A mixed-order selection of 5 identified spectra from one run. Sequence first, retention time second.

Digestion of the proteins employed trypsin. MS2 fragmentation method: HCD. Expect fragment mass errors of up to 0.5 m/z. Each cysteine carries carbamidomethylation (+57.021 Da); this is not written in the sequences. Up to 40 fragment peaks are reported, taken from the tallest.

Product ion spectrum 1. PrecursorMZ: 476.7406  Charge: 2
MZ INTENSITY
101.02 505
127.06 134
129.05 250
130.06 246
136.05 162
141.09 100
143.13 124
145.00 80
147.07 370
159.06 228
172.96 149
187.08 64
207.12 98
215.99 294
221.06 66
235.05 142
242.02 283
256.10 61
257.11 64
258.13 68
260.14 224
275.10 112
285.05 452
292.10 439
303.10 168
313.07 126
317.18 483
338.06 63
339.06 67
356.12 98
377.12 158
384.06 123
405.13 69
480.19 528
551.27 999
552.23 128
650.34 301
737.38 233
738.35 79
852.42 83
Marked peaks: 101.02 b_1, 129.05 y_1-H2O, 136.05 imm Y, 147.07 y_1, 215.99 b_2, 260.14 y_2, 275.10 a_3, 285.05 b_3-H2O, 303.10 b_3, 317.18 y_3, 384.06 b_4-H2O, 480.19 y_4, 551.27 y_5, 552.23 y_5 isotope, 650.34 y_6, 737.38 y_7, 738.35 y_7 isotope, 852.42 y_8
Peptide matches:
1) (+43.01)-GDSVAYGLK - good, 85%
Retention time: 38.6 min

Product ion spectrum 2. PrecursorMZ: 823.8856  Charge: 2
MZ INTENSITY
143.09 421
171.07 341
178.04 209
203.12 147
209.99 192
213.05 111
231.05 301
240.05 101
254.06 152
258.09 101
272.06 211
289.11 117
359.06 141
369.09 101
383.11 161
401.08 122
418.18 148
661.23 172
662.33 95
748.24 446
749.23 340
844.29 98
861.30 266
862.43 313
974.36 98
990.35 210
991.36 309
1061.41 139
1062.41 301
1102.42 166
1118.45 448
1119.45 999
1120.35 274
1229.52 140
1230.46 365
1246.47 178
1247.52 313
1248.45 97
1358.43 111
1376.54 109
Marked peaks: 143.09 a_2, 171.07 b_2, 254.06 b_3-H2O, 272.06 b_3, 289.11 y_2, 383.11 b_4-H2O, 401.08 b_4 or y_3-NH3, 418.18 y_3, 661.23 y_5, 662.33 y_5 isotope, 748.24 y_6, 844.29 y_7-NH3, 861.30 y_7, 990.35 y_8, 1061.41 y_9, 1118.45 y_10, 1229.52 b_12, 1246.47 y_11, 1358.43 b_13 or y_12-NH3
Peptide matches:
1) AVTEQGAELSNEERN - firm, 99%
Retention time: 27.0 min

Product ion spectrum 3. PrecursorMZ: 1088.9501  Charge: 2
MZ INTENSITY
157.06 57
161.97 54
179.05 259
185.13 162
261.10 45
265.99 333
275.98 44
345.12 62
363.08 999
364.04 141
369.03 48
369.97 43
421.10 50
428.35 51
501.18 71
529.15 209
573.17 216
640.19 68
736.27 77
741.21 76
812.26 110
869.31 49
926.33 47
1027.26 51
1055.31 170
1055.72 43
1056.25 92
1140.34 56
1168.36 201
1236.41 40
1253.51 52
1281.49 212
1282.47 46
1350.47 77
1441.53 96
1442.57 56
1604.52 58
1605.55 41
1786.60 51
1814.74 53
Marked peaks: 161.97 y_1-NH3, 179.05 y_1, 265.99 y_2, 345.12 y_3-H2O, 363.08 y_3, 364.04 y_3 isotope, 369.03 b_3, 501.18 a_4, 529.15 b_4, 573.17 y_5, 736.27 y_6, 741.21 b_6, 812.26 b_7, 869.31 b_8, 926.33 b_9, 1027.26 a_10, 1055.31 b_10, 1140.34 a_11, 1168.36 b_11, 1253.51 a_12, 1281.49 b_12, 1282.47 b_12 isotope, 1441.53 b_13, 1442.57 b_13 isotope, 1604.52 b_14, 1605.55 b_14 isotope, 1814.74 b_16
Peptide matches:
1) ACHCPDAGGELICYPLPSC - firm, 99%
Retention time: 59.8 min

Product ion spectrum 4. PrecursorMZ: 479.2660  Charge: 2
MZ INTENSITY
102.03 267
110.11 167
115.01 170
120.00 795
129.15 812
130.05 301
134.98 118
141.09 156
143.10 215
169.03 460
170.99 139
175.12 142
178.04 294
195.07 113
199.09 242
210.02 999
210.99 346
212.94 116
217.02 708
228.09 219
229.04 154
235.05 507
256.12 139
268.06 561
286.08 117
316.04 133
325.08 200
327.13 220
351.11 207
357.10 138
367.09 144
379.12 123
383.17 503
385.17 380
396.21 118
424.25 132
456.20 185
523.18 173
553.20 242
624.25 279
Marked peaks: 120.00 y_1, 210.02 b_2-H2O, 217.02 y_2-H2O, 228.09 b_2, 235.05 y_2, 316.04 y_3-H2O, 327.13 b_3, 456.20 b_4, 553.20 b_5, 624.25 b_6
Peptide matches:
1) VKVEPAVDT - firm, 99%
Retention time: 30.0 min

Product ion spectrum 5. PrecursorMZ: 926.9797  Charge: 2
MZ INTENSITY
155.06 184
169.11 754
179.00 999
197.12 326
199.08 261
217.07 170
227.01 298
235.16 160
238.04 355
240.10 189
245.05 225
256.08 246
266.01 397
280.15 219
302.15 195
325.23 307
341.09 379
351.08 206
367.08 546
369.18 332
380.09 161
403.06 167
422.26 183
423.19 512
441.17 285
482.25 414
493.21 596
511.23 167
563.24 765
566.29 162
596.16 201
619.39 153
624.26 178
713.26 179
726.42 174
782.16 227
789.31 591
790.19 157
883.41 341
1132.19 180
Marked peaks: 179.00 y_1, 240.10 b_3, 266.01 y_2, 367.08 y_3, 380.09 b_5-H2O, 493.21 b_6-H2O, 511.23 b_6, 563.24 y_5, 624.26 b_7, 789.31 y_7, 790.19 y_7 isotope
Peptide matches:
1) AAPASILPFPVPEPVTSC - firm, 99%
Retention time: 87.3 min